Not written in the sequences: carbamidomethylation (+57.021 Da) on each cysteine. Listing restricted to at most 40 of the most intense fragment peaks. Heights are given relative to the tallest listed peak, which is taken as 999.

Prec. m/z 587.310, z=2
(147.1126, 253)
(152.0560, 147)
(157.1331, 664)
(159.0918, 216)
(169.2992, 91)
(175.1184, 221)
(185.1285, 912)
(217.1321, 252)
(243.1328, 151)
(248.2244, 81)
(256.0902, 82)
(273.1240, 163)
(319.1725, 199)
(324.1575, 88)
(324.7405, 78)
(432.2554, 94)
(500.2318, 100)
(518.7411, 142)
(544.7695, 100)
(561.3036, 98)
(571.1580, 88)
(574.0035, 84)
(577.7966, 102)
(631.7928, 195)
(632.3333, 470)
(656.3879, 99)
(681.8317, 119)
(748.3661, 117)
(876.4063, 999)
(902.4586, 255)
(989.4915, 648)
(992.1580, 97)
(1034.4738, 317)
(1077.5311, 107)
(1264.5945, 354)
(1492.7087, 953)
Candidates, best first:
1. LALEDAEIGSR (very strong, 99%)
Modified residues: none | Molecular formula: C49H84N14O19 | Intensity explained: 49% | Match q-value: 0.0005 | Taxon: Caenorhabditis elegans | Observed mass: 1172.605 Da
Explained peaks: 175.12: y(1)+ +R | 319.17: y(3)+ +GS | 432.26: y(4)+ +I | 561.30: y(5)+ +E | 632.33: y(6)+ +A | 876.41: y(8)+ +ED | 989.49: y(9)+ +L | 185.13: b(2)+ +LA | 157.13: a(2)+ | 243.13: int. LE

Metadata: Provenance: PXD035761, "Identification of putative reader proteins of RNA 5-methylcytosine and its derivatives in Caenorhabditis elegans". Origin (species): Caenorhabditis elegans. Conditions of this sample: material: whole worm lysate, RNA bait pulldown; time: gravid adult; medium: NGM plates with E. coli HB101. Protease for the digest: trypsin. Acquired on Q Exactive. The peak lists were processed by MaxQuant, which moves fragments of known charge to their 1+ m/z.